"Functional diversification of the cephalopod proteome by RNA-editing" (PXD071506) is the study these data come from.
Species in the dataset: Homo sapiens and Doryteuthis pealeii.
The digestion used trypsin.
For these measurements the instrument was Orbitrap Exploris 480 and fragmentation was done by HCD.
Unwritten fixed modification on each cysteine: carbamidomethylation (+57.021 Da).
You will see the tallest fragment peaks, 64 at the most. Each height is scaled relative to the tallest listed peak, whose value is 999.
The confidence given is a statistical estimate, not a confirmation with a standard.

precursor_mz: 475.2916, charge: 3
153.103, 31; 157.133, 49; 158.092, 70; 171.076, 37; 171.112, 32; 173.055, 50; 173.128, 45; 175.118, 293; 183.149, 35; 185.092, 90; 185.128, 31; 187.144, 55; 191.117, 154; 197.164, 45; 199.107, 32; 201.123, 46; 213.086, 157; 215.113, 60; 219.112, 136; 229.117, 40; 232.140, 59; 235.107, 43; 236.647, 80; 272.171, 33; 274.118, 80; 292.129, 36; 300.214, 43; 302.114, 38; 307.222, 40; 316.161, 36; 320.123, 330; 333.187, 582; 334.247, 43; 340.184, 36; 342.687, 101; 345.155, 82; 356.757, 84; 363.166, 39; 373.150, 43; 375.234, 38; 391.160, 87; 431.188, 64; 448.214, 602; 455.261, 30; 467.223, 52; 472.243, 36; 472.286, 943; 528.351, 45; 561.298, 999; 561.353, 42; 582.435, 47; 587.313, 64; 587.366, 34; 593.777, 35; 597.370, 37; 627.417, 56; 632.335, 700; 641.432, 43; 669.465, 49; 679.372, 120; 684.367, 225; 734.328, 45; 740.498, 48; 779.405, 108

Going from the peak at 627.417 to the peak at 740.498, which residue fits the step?
The separation is 113.081, consistent with leucine or isoleucine (L/I) at residue mass 113.084.

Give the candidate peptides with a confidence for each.
ASKKIVLPDPSIR
Match confidence: 99%
Other possibilities: n/a

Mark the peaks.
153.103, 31 unassigned; 157.133, 49 unassigned; 158.092, 70 y1-NH3; 171.076, 37 unassigned; 171.112, 32 unassigned; 173.055, 50 unassigned; 173.128, 45 unassigned; 175.118, 293 y1; 183.149, 35 unassigned; 185.092, 90 unassigned; 185.128, 31 unassigned; 187.144, 55 unassigned; 191.117, 154 unassigned; 197.164, 45 unassigned; 199.107, 32 unassigned; 201.123, 46 unassigned; 213.086, 157 unassigned; 215.113, 60 unassigned; 219.112, 136 unassigned; 229.117, 40 unassigned; 232.140, 59 unassigned; 235.107, 43 unassigned; 236.647, 80 y4^2; 272.171, 33 unassigned; 274.118, 80 unassigned; 292.129, 36 unassigned; 300.214, 43 unassigned; 302.114, 38 unassigned; 307.222, 40 unassigned; 316.161, 36 unassigned; 320.123, 330 unassigned; 333.187, 582 unassigned; 334.247, 43 unassigned; 340.184, 36 unassigned; 342.687, 101 y6^2; 345.155, 82 unassigned; 356.757, 84 unassigned; 363.166, 39 unassigned; 373.150, 43 unassigned; 375.234, 38 y3; 391.160, 87 unassigned; 431.188, 64 unassigned; 448.214, 602 unassigned; 455.261, 30 y4-NH3; 467.223, 52 unassigned; 472.243, 36 unassigned; 472.286, 943 y4; 528.351, 45 b5; 561.298, 999 unassigned; 561.353, 42 unassigned; 582.435, 47 unassigned; 587.313, 64 y5; 587.366, 34 unassigned; 593.777, 35 unassigned; 597.370, 37 unassigned; 627.417, 56 b6; 632.335, 700 unassigned; 641.432, 43 unassigned; 669.465, 49 unassigned; 679.372, 120 unassigned; 684.367, 225 y6; 734.328, 45 unassigned; 740.498, 48 b7; 779.405, 108 unassigned